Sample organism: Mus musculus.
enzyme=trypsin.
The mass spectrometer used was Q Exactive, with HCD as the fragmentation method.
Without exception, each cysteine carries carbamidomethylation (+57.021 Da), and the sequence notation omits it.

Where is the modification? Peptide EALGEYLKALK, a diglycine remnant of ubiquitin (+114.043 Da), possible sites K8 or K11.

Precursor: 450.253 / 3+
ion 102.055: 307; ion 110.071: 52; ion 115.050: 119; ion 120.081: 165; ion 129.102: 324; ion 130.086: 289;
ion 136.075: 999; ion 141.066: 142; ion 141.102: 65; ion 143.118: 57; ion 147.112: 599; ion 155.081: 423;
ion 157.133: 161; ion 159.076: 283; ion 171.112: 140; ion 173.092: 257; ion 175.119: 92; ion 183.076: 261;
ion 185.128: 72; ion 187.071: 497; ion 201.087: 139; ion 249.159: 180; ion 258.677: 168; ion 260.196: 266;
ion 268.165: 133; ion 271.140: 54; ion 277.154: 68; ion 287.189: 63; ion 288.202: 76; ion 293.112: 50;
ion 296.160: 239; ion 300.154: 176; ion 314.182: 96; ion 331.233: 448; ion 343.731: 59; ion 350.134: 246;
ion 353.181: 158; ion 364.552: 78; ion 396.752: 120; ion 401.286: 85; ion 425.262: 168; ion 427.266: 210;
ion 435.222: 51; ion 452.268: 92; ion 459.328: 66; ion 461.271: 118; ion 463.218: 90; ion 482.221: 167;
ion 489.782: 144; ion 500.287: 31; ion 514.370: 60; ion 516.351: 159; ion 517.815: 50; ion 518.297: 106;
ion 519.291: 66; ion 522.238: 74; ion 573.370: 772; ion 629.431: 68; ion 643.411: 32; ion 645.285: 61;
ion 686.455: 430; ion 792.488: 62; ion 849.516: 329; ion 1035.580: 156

The modification is on K8: EALGEYLK(+114.04)ALK. Ion evidence (y1+ at 147.112, y2+ at 260.196 and y3+ at 331.233) fits K8, not K11.

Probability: 0.99
Ion assignments:
- imm(Y), 136.08
- y4+, 573.37
- y1+, 147.11
- int. GE, 187.07
- y3+, 331.23
- y5+, 686.46
- y6+, 849.52
- y1-H2O+, 129.10
- a1+, 102.06
- y1-NH3+, 130.09
- int. GE-CO, 159.08
- y2+, 260.20
- b2-H2O+, 183.08
- a2+, 173.09
- int. GEY, 350.13
- b3-H2O+, 296.16
- int. LK(+114.04)A, 427.27
- int. YL-CO, 249.16
- int. LGE, 300.15
- y6++, 425.26
- b5-H2O+, 482.22
- int. AL-CO, 157.13
- b4-H2O+, 353.18
- y8+, 1035.58
- y7++, 489.78
- int. LG, 171.11
- b2+, 201.09
- y8++, 518.30
- int. K(+114.04)A, 314.18
- int. LGEY, 463.22
- int. AL, 185.13
- int. YL, 277.15
- int. YLK(+114.04), 519.29
- y4++, 287.19
- b6-H2O+, 645.29
- y5++, 343.73
- int. LG-CO, 143.12
- int. EY, 293.11